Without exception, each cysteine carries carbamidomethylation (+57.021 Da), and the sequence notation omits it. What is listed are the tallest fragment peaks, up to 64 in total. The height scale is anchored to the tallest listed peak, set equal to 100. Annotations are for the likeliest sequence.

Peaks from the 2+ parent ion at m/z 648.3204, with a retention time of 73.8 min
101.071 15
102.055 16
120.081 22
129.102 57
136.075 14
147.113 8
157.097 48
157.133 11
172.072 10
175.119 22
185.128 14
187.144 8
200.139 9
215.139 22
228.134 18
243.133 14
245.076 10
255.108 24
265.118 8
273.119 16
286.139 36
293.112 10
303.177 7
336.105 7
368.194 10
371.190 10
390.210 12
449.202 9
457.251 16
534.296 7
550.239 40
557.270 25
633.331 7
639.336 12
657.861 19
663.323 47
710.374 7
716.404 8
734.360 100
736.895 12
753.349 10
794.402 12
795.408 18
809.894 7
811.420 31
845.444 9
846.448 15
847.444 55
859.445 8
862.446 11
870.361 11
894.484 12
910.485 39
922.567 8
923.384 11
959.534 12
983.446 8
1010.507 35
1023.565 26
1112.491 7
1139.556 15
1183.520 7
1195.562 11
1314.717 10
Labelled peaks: {"175.119": "y1", "303.177": "y2", "390.210": "y3", "550.239": "y4", "663.323": "y5", "734.360": "y6", "847.444": "y7", "1010.507": "y8", "1139.556": "y9", "157.097": "b2", "286.139": "b3", "449.202": "b4", "129.102": "a2", "157.133": "internal LA-CO", "185.128": "internal LA", "265.118": "internal EY-CO", "293.112": "internal EY", "101.071": "Imm-Q", "102.055": "Imm-E", "136.075": "Imm-Y"}
Call: GVEYLAICSQR
Reliability: 99%
Lower-ranked matches: none close
Calculated monoisotopic mass: 1294.6340 Da | Mass error: -6.0 ppm | Matched intensity: 49% | Bonds covered: 9 of 10 | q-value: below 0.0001 | Precursor neutral mass: 1294.626 Da

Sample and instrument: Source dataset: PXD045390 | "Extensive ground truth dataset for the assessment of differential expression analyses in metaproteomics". Proteins were proteolysed with trypsin. Fragmentation by HCD; spectra measured on Orbitrap Exploris 480.